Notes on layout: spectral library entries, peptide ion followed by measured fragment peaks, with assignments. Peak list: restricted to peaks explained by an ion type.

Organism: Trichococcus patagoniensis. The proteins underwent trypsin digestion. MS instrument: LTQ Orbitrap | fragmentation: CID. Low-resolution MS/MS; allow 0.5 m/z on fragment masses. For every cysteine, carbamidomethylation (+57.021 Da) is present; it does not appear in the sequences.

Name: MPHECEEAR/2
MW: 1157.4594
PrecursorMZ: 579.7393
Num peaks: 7
246.2 7 y(2)
465.6 100 y(7) 2+
514.2 7 y(8) 2+
570.7 10 precursor-H2O 2+
647.3 3 y(5)-NH3
664.2 9 y(5)
665.1 2 y(5) iso1
Est. probability: 0.98

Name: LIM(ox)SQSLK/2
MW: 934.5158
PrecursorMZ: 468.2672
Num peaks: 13
199.0 7 a(2)
226.8 12 b(2)
355.1 6 y(6) 2+
373.9 6 b(3)
411.6 6 y(7) 2+
459.1 25 precursor-H2O 2+
562.2 18 y(5)
676.1 2 b(6)
691.1 6 y(6)-H2O
709.3 100 y(6)
710.4 1 y(6) iso1
789.2 4 b(7)
822.3 3 y(7)
Est. probability: 0.99

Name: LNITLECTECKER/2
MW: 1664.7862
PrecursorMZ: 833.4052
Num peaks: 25
304.1 8 y(2)
341.0 9 b(3)
442.3 8 b(4)
491.8 5 y(7) 2+
547.3 6 y(8)-H2O 2+
555.2 6 b(5)
556.4 19 y(8) 2+
592.4 25 y(4)
612.9 17 y(9) 2+
663.3 69 y(10) 2+
720.0 98 y(11) 2+
767.8 6 y(12)-H2O 2+
776.9 32 y(12) 2+
822.3 23 y(6)
824.7 71 precursor-H2O 2+
982.4 82 y(7)
983.3 9 y(7) iso1
1111.4 100 y(8)
1112.4 29 y(8) iso1
1224.5 69 y(9)
1225.5 18 y(9) iso1
1308.5 5 y(10)-NH3
1325.5 68 y(10)
1326.6 11 y(10) iso1
1438.7 12 y(11)
Est. probability: 0.99